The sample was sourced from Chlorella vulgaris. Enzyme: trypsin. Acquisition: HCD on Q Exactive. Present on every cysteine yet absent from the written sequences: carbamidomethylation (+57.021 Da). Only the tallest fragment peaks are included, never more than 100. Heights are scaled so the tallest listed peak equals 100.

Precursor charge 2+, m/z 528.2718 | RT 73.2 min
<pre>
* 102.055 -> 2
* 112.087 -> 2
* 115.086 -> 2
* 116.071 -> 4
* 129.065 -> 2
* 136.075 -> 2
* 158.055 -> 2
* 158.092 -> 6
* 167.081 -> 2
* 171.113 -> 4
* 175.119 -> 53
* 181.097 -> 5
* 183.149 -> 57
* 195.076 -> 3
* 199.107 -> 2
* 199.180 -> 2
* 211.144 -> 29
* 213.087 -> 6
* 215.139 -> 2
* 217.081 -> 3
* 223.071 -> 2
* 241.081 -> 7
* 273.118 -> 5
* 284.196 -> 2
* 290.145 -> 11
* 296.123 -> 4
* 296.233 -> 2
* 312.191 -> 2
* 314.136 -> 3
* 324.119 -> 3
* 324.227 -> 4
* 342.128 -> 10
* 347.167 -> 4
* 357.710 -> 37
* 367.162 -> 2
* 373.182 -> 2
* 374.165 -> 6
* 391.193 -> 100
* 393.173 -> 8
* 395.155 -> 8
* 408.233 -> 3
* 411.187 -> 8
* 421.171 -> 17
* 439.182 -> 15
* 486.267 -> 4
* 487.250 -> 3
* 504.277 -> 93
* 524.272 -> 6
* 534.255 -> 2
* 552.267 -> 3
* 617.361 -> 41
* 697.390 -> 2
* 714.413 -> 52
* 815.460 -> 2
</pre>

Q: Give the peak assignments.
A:
y(1)	175.119
y(2)	290.145
y(3)	391.193
y(4)	504.277
y(5)	617.361
y(6)	714.413
y(6)^2	357.710
y(7)	815.460
y(7)^2	408.233
b(2)	241.081
b(3)	342.128
b(4)	439.182
b(5)	552.267
y(1)-17	158.092
y(2)-17	273.118
y(3)-18	373.182
y(3)-17	374.165
y(4)-18	486.267
y(4)-17	487.250
y(6)-17	697.390
b(2)-18	223.071
b(3)-18	324.119
b(4)-18	421.171
b(5)-18	534.255
a(2)	213.087
a(3)	314.136
a(4)	411.187
a(5)	524.272
TP-28 internal	171.113
TP-18 internal	181.097
PL-28 internal	183.149
TP internal	199.107
PL internal	211.144
IT internal	215.139
TD internal	217.081
TPL internal	312.191
PLI internal	324.227
immonium E	102.055
immonium R-17	112.087

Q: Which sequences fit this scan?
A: (-17.03)-QETPLITDR (very high)

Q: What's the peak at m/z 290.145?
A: The m/z 290.145 peak is y(2), meaning the last 2 residues (DR), charge 1+.

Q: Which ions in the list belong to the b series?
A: b2, b3, b4 and b5.